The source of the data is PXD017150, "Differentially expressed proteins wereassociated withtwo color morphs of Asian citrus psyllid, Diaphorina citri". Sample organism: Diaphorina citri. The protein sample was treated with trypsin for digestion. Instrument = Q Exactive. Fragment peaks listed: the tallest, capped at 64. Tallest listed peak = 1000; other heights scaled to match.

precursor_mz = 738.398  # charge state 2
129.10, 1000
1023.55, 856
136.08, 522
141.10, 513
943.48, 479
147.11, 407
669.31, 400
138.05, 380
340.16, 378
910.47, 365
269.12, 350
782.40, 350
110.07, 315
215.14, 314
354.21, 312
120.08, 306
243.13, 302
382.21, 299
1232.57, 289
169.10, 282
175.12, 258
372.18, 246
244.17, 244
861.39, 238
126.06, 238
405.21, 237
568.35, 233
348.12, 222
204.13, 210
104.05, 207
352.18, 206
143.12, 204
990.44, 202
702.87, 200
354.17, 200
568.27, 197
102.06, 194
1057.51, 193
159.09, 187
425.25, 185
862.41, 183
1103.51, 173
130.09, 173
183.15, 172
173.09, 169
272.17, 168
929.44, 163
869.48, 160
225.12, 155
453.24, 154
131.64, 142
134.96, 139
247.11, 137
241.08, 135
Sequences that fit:
1. APGNILQITYNSGK (secure)
Elemental formula: C65H106N18O21
Theoretical neutral mass: 1474.7780 Da
Intensity explained: 47%
Protein match: Uncharacterized protein LOC103506676 (LOC103506676, A0A1S3CWL5)
Residues: 363-376
Residues whose order the peaks leave open: G3-N4, N11-S12
Peaks accounted for:
147.11: y1
204.13: y2
405.21: y4
568.27: y5
669.31: y6
782.40: y7
910.47: y8
1023.55: y9
702.87: y13++
169.10: b2
340.16: b4
453.24: b5
129.10: y1-H2O
130.09: y1-NH3
141.10: a2
425.25: a5
269.12: internal-PGN
382.21: internal-PGNI
136.08: immonium Y